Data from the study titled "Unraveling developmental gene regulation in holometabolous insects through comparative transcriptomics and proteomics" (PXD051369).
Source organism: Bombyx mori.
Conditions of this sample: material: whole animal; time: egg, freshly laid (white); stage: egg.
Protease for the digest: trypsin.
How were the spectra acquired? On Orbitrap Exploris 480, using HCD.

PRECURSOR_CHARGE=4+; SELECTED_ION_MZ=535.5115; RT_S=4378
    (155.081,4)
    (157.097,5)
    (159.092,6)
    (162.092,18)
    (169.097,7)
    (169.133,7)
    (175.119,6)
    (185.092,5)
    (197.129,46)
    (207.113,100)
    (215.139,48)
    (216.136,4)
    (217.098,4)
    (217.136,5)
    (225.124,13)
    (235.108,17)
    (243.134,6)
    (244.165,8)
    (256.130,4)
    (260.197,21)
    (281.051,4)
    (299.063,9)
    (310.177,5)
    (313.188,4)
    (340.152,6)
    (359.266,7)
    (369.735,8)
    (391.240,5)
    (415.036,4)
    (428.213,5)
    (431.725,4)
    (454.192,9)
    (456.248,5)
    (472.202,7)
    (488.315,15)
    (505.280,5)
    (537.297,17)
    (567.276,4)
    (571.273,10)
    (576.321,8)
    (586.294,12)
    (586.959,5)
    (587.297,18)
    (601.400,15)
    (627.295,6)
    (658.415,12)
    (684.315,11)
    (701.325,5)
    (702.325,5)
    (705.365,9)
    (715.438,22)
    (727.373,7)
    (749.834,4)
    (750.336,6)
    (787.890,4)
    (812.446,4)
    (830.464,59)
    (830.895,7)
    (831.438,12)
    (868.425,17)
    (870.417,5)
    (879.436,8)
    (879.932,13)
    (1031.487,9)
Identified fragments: 260.20 (y2 +IK); 391.24 (y3 +M); 505.28 (y4 +N); 576.32 (y5 +A); 705.37 (y6 +E); 868.43 (y7 +Y); 1031.49 (y8 +Y); 830.90 (y13^2+); 879.44 (y14^2+ +P); 235.11 (b2 +FS); 870.42 (y14-H2O^2+); 217.10 (b2-H2O); 627.30 (b10-H2O^2+); 207.11 (a2); 313.19 (internal PSK); 428.21 (internal PSKD); 727.37 (internal PSKDNK(+57.02)); 879.93 (y14^2+ isotope)
ID: FSFPSKDNK(+57.02)YYEANMIK [35%]; alternatively FSFPSK(+57.02)DNKYYEANMIK [35%]
Too few site-determining ions to place the modification firmly.
Measured neutral mass: 2138.017 Da